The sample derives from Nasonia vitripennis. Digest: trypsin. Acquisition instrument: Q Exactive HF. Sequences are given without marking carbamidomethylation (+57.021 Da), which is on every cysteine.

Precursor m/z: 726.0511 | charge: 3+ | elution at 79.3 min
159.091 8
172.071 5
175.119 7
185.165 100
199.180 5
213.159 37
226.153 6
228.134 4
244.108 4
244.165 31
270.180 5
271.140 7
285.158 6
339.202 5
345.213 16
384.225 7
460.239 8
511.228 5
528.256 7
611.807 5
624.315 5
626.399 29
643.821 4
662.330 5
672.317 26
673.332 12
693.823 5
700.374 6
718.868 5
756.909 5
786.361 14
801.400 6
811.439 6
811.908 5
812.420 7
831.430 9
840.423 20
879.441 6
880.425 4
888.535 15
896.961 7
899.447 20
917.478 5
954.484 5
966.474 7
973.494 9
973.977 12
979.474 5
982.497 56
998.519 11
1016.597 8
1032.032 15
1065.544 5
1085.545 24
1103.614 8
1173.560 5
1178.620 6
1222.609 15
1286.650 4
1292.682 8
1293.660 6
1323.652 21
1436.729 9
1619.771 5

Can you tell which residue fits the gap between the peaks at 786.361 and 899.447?
Subtraction gives 113.086, which matches the residue mass of leucine or isoleucine (L/I) (113.084).

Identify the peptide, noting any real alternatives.
IVGNLGWITHSVLNPDDTPK, very high

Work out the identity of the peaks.
a2+ (185.165) | y18++ (982.497) | b2+ (213.159) | y2+ (244.165) | y6+ (672.317) | y10+ (1085.545) | y12+ (1323.652) | y8+ (899.447) | y15++ (840.423) | y3+ (345.213) | y19++ (1032.032) | y11+ (1222.609) | y7+ (786.361) | y18-NH3++ (973.977) | y9+ (998.519) | y18-H2O++ (973.494) | y13+ (1436.729) | y4+ (460.239) | imm W (159.091) | internal-VGN (271.140) | b4+ (384.225) | y16++ (896.961) | b11+ (1178.620) | internal-GNL (285.158) | y2-H2O+ (226.153) | y11++ (611.807) | internal-GN (172.071) | b3+ (270.180) | y13++ (718.868) | y12++ (662.330) | y14++ (811.908) | internal-NL (228.134) | internal-GW (244.108)

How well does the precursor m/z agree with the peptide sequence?
Using the theoretical m/z of 726.0514, one obtains an error of -0.4 ppm.